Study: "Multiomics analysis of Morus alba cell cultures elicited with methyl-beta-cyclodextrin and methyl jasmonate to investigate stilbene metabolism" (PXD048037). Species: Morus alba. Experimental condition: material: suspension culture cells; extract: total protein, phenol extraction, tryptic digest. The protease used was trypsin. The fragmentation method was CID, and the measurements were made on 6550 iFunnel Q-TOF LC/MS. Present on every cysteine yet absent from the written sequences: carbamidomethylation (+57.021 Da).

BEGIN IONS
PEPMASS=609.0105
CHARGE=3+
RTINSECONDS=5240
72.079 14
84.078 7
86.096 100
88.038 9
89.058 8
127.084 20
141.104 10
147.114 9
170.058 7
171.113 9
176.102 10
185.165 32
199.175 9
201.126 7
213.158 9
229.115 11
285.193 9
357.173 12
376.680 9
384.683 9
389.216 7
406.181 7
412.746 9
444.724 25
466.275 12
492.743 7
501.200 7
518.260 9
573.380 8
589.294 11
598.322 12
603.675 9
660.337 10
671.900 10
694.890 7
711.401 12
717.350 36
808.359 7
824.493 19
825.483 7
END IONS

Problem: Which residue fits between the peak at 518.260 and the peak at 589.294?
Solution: The residue mass of alanine (A) is 71.037, which matches the gap of 71.034.

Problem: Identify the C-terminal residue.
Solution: K, that is, lysine.

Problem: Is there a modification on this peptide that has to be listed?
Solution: Yes. Modification entry: carbamylation on K9.

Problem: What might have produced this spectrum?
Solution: LDQLQLLLK(+43.01)GAAENGAK - fairly high

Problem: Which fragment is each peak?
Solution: y1 (147.114), y4 (389.216), y5 (518.260), y6 (589.294), y7 (660.337), y8 (717.350), y9^2 (444.724), b2 (229.115), b3 (357.173), b5 (598.322), b6 (711.401), b7 (824.493), a2 (201.126), int. LK(+43.01) (285.193), Imm-L/I (86.096)

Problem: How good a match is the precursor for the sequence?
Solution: By calculation the m/z is 609.0108, which means an error of -0.5 ppm.

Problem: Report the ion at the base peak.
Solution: m/z 86.096 is labelled Imm-L/I, which refers to the immonium ion of leucine or isoleucine.

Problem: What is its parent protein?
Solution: 2,3-bisphosphoglycerate-independent phosphoglycerate mutase (L484_022764, W9SCE4, Morus notabilis), residues 143 to 159.

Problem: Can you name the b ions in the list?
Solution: b2, b3, b5, b6 and b7.